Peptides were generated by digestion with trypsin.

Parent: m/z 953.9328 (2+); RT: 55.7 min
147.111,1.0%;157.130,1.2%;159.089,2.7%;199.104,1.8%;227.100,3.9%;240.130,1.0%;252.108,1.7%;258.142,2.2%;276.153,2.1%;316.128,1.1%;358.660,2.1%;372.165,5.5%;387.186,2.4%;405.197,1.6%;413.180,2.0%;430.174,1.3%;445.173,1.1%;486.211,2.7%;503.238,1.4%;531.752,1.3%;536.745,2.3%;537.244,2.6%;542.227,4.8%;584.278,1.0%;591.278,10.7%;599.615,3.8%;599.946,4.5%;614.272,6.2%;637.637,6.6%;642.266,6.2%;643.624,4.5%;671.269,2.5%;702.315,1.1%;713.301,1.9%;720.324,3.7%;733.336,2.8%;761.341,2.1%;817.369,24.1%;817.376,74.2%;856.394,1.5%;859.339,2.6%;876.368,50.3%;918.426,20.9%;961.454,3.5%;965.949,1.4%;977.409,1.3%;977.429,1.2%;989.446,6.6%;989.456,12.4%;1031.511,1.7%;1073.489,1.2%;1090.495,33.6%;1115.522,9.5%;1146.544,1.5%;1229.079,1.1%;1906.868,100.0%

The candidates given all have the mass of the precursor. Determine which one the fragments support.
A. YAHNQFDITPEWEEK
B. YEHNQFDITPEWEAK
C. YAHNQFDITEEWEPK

A, peptide YAHNQFDITPEWEEK. The counts of b and y ions that match are 16 for A, 2 for B and 12 for C.

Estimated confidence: high, 99%
Peaks accounted for: [(147.11, "y1"), (159.09, "Imm-W"), (252.11, "int. HN"), (258.14, "y2-H2O"), (276.15, "y2"), (316.13, "int. EW"), (372.17, "b3"), (387.19, "y3-H2O"), (405.20, "y3"), (430.17, "b7-NH3²⁺"), (445.17, "int. EWE"), (486.21, "b4"), (536.75, "b9-H2O²⁺"), (537.24, "b9-NH3²⁺"), (542.23, "int. PEWE"), (591.28, "y4"), (614.27, "b5"), (671.27, "int. PEWEE"), (702.32, "y5-H2O"), (720.32, "y5"), (761.34, "b6"), (817.38, "y6"), (859.34, "b7-NH3"), (876.37, "b7"), (918.43, "y7"), (961.45, "a8"), (989.45, "b8"), (1031.51, "y8"), (1073.49, "b9-NH3"), (1090.50, "b9"), (1146.54, "y9"), (1906.87, "p")]